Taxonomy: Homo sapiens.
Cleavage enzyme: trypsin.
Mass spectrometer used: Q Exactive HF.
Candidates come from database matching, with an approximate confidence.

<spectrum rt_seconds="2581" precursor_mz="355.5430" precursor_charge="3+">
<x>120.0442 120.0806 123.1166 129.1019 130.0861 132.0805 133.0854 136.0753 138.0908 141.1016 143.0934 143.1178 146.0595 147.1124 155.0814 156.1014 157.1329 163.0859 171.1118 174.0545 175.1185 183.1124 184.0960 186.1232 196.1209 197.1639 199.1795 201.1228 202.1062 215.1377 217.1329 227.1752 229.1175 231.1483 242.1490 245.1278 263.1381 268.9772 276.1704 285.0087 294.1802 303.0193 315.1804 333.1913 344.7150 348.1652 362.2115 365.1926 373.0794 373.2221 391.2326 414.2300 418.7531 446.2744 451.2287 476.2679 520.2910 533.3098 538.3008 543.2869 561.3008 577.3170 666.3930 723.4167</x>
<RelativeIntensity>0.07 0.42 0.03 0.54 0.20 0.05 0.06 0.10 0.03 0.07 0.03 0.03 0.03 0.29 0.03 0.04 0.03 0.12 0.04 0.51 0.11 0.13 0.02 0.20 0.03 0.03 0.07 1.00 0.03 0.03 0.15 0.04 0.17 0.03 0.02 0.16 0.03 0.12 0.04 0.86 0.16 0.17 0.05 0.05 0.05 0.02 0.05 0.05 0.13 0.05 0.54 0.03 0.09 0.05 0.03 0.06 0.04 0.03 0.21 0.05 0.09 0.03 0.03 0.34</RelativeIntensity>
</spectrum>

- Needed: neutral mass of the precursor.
  1063.607 Da, obtained as 3 × (m/z − 1.00728).

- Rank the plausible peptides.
  IDAVKFMLK
How sure: very strong

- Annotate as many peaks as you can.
  imm(F): 120.0806
y(1)-H2O: 129.1019
y(1)-NH3: 130.0861
y(1): 147.1124
y(3)(2+): 196.1209
a(2): 201.1228
b(2): 229.1175
y(3)-H2O: 373.2221
y(3): 391.2326
internal-DAVK: 414.2300
y(7)(2+): 418.7531
internal-AVKF: 446.2744
y(8)(2+): 476.2679
y(4)-H2O: 520.2910
y(4): 538.3008
y(5): 666.3930

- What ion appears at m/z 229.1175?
  For m/z 229.1175, the assignment is b(2): the first 2 residues (ID), charge 1+.

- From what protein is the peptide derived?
  Ran-binding protein 17 (RANBP17, Q9H2T7), residues 632 to 640.

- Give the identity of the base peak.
  The ion observed at m/z 201.1228 is a(2). It represents the first 2 residues (ID), charge 1+, minus CO.

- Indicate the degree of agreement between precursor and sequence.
  m/z calculated: 355.5439. Resulting error: -2.6 ppm.